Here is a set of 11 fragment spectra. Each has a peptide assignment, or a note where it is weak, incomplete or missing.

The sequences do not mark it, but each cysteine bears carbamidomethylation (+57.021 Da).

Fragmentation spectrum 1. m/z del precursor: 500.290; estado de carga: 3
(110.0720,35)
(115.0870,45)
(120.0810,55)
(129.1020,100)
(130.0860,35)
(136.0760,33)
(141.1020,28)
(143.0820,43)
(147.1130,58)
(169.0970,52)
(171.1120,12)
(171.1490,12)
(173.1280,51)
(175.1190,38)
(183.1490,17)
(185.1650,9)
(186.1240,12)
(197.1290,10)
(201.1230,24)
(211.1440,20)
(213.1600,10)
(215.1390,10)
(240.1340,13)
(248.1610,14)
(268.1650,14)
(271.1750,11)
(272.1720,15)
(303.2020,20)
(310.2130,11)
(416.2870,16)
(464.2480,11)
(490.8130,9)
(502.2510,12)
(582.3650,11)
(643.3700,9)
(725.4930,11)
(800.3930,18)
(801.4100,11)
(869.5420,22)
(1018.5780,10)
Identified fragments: 115.09 a2, 129.10 y1-H2O, 130.09 y1-NH3, 143.08 b2, 147.11 y1, 186.12 a3, 240.13 int(AAP), 248.16 y2, 268.17 int(PAV), 643.37 y12++, 1018.58 y9
Proposed sequence: AAAPAVADKE(+14.02)TVLTK
Probability: 25%
Other candidates: AAAPAVAD(+14.02)KETVLTK, probability 10%
The site of the modification is ambiguous.

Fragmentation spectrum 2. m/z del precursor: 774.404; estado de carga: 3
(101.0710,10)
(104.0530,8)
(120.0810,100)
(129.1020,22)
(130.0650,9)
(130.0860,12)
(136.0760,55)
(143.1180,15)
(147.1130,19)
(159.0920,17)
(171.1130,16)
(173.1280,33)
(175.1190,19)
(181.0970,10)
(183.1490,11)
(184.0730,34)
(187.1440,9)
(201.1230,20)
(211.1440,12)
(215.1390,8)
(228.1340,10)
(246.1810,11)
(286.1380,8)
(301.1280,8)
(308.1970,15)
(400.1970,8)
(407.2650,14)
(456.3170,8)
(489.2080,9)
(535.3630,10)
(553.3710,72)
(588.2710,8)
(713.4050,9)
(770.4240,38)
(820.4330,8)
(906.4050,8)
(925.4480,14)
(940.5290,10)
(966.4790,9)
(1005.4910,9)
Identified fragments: 120.08 imm(F), 129.10 y1-H2O, 130.09 y1-NH3, 143.12 int(IG-CO), 147.11 y1, 159.09 imm(W), 171.11 int(IG), 183.15 int(PL-CO), 211.14 int(PL), 228.13 int(IGG), 246.18 y2, 301.13 int(WN), 308.20 int(PPL), 400.20 int(VWN), 407.27 int(PPLV), 456.32 y4, 489.21 b6-H2O, 553.37 y5, 713.41 y6, 770.42 y7, 906.41 b9, 940.53 y9
Proposed sequence: TGSGGFVWNVIGGFGIGCPPLVK selected as M+2
Probability: 90%

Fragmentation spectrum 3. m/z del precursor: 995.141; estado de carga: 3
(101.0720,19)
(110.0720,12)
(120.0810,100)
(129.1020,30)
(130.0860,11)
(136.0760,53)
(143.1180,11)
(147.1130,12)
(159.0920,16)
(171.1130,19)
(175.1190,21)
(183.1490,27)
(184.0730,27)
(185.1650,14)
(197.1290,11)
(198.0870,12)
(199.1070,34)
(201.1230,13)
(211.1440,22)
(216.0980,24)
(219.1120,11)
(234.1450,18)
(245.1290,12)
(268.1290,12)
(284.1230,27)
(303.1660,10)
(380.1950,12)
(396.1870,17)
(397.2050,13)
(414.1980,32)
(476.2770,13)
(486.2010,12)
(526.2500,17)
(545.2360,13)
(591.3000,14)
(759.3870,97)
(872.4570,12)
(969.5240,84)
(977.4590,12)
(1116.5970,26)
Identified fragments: 101.07 a1, 120.08 imm(F), 129.10 y1-H2O, 130.09 y1-NH3, 136.08 imm(Y), 147.11 y1, 171.11 int(PT-CO), 183.15 int(PL-CO), 198.09 b2-H2O, 199.11 int(PT), 211.14 int(PL), 216.10 b2, 234.15 y2, 245.13 int(FP), 284.12 int(PAD), 380.20 y7++, 414.20 int(PTSQ), 476.28 y4, 526.25 int(PADLE), 545.24 int(PTSQM), 591.30 y5, 759.39 y7, 969.52 y9, 977.46 y17-NH3++, 1116.60 y10
Proposed sequence: QSASFFGTSVYFPTSQMFPLPADLESK selected as M+1
Probability: 55%
Other candidates: QSASFFGTSVYFPTSQ(+0.98)MFPLPADLESK, probability 30%
Either deamidation, or the instrument picked a heavier isotope.

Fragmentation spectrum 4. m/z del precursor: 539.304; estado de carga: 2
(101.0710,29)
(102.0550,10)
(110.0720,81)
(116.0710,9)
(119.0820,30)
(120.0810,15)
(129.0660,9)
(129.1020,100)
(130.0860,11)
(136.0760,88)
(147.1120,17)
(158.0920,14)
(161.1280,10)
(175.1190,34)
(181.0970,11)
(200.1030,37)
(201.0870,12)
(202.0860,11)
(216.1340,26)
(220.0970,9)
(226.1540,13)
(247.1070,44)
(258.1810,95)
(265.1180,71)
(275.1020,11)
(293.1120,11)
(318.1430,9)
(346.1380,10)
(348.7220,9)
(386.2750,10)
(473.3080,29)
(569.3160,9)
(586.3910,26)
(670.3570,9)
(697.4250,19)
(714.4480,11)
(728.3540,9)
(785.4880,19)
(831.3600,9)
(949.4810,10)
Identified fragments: 101.07 imm(Q), 102.06 a1, 129.10 y1-H2O, 130.09 y1-NH3, 136.08 imm(Y), 147.11 y1, 226.15 y2-H2O, 265.12 a2, 275.10 b2-H2O, 293.11 b2, 346.14 b3-H2O, 348.72 y6-H2O++, 386.28 y3, 473.31 y4, 586.39 y5, 697.43 y6-NH3, 714.45 y6, 785.49 y7
Proposed sequence: EYAQLSK(+14.02)PK
Probability: 75%

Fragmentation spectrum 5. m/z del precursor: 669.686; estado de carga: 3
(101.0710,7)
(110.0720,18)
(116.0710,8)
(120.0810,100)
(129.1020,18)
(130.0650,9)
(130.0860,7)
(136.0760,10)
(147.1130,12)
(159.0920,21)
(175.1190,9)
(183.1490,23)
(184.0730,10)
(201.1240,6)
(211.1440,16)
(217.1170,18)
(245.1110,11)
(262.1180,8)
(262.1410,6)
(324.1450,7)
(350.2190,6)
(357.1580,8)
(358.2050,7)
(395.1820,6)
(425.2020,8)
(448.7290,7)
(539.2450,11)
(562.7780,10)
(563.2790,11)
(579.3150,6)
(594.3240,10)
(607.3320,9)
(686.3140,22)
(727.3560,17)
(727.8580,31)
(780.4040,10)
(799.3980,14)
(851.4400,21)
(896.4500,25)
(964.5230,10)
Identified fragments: 110.07 imm(H), 120.08 imm(F), 129.10 y1-H2O, 130.09 y1-NH3, 136.08 imm(Y), 147.11 y1, 159.09 imm(W), 183.15 int(PL-CO), 211.14 int(PL), 217.12 a2, 245.11 b2, 262.12 int(FN), 262.14 y2, 324.15 int(HW), 350.22 int(LVH), 395.18 int(HWA), 425.20 y3, 448.73 y7++, 539.25 y4, 594.32 b5, 686.31 y5, 780.40 b6, 799.40 y6, 851.44 b7, 896.45 y7, 964.52 b8
Proposed sequence: TE(+14.02)LVHWALFPLFNYDK
Probability: 85%

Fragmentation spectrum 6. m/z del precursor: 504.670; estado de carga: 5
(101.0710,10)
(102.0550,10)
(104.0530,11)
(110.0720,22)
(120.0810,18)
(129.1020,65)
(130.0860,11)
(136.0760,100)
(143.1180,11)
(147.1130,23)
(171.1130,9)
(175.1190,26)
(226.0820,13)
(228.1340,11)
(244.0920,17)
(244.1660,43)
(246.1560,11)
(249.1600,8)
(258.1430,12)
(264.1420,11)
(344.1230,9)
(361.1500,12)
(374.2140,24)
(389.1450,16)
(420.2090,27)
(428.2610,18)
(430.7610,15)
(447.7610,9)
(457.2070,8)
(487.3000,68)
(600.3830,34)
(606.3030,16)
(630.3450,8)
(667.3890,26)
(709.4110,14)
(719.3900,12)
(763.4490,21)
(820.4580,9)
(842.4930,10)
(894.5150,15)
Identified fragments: 101.07 imm(Q), 102.06 imm(E), 110.07 imm(H), 120.08 imm(F), 129.10 y1-H2O, 130.09 y1-NH3, 136.08 imm(Y), 147.11 y1, 258.14 y2-H2O, 420.21 y4, 719.39 b19+++
Proposed sequence: IKDIKPFHYSHQGSLAYIGSEK selected as M+1
Probability: 60%

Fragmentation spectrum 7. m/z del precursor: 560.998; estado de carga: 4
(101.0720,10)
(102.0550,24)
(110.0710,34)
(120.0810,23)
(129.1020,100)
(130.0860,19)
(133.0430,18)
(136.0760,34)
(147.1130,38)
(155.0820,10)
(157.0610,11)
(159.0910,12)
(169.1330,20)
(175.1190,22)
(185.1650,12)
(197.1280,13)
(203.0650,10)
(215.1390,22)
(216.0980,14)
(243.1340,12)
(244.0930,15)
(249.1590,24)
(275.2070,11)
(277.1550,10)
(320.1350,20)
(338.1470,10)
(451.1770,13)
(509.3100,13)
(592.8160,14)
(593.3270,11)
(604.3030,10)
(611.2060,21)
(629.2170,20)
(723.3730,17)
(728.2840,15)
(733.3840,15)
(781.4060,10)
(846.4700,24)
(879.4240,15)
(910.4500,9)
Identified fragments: 102.06 a1, 110.07 imm(H), 129.10 y1-H2O, 130.09 y1-NH3, 133.04 imm(C(cam)), 136.08 imm(Y), 147.11 y1, 275.21 y2, 320.14 b3-H2O, 338.15 b3, 451.18 b4-H2O, 509.31 y4, 611.21 b5-H2O, 629.22 b5, 728.28 b6, 781.41 y6, 910.45 y7
Proposed sequence: EAHMCVLNESCEE(+14.02)EAYKK
Probability: 20%
Other candidates: EAHMCVLNESCEEE(+14.02)AYKK, probability 20%
The site of the modification is ambiguous.

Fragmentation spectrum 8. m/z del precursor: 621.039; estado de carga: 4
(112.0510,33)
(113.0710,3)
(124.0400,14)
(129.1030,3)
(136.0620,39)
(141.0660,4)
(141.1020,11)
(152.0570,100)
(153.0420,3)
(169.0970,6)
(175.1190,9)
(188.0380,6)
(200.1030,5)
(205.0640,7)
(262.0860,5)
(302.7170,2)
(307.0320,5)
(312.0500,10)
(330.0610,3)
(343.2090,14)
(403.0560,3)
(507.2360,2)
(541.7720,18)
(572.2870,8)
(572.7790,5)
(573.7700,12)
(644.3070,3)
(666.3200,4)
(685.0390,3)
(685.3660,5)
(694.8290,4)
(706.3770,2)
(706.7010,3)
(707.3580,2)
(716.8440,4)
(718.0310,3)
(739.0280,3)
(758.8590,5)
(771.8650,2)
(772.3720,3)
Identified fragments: -
Proposed sequence: unknown

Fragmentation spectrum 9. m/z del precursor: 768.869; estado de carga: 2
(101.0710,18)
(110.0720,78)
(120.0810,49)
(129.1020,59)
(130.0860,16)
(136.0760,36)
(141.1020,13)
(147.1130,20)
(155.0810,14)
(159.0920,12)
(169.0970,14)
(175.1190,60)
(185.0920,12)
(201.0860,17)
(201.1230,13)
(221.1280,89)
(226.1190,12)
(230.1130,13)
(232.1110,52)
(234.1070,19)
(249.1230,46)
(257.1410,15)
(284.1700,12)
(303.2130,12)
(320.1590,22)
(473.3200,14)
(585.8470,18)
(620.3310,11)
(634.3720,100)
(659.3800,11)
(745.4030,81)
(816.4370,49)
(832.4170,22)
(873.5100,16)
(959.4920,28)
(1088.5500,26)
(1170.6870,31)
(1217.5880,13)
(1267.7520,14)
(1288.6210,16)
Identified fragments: 120.08 imm(F), 141.10 int(AP-CO), 169.10 int(AP), 175.12 y1, 201.09 int(AE), 221.13 a2, 249.12 b2, 320.16 b3, 745.40 y7, 816.44 y8, 959.49 y9, 1088.55 y10, 1217.59 y11, 1288.62 y12
Proposed sequence: TFAEEE(+14.02)APTGMLAR
Probability: 85%

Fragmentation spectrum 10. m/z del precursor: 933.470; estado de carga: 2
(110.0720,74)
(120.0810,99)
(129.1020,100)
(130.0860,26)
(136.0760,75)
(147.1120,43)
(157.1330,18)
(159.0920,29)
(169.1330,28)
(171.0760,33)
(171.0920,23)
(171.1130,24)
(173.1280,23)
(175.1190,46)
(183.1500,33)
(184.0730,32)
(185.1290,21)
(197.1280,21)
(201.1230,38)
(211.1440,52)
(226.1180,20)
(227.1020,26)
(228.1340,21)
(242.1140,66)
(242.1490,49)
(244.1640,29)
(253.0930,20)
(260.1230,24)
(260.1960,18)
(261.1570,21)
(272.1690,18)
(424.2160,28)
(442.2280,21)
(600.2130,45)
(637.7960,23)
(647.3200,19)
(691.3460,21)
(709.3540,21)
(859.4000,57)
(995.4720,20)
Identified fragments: 129.10 y1-H2O, 130.09 y1-NH3, 136.08 imm(Y), 147.11 y1, 171.08 b2-H2O, 242.11 b3-H2O, 260.12 b3, 260.20 y2, 442.23 b5-H2O, 600.21 int(PDEE(+14.02)D), 647.32 y5, 859.40 y7
Proposed sequence: STAISLYGTLPDEE(+14.02)DIK
Probability: 15%
Other candidates: STAISLYGTLPDE(+14.02)EDIK, probability 15%; STAISLYGTLPDEED(+14.02)IK, probability 5%
The site of the modification is ambiguous.

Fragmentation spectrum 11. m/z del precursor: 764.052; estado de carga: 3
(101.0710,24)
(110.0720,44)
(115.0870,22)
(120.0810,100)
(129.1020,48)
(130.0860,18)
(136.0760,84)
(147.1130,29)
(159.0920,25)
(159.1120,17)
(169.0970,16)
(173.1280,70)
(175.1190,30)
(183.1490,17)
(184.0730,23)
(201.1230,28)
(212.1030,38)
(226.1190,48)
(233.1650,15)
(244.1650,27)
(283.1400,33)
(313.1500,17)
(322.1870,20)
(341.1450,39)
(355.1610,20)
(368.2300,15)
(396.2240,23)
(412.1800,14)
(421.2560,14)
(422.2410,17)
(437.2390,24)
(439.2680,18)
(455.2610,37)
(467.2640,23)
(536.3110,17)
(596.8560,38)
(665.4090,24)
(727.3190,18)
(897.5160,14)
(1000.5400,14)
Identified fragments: 101.07 imm(Q), 120.08 imm(F), 129.10 y1-H2O, 130.09 y1-NH3, 147.11 y1, 173.13 a2, 201.12 b2, 283.14 int(APN), 313.15 int(PNT), 341.15 int(DPQ), 355.16 int(PQE), 412.18 int(PQDA), 437.24 y3, 536.31 y4, 727.32 b7, 897.52 y7
Proposed sequence: TVDPQDAPNTPQEFTIVFE(+14.02)K
Probability: 40%
Other candidates: AIHVYDFDNTLFSTPLPNPK selected as M+1, probability 20%
More than one peptide fits the precursor and some of the fragments.

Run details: The biological source of the sample is Neurospora crassa. Digestion: trypsin. Instrument | Q Exactive.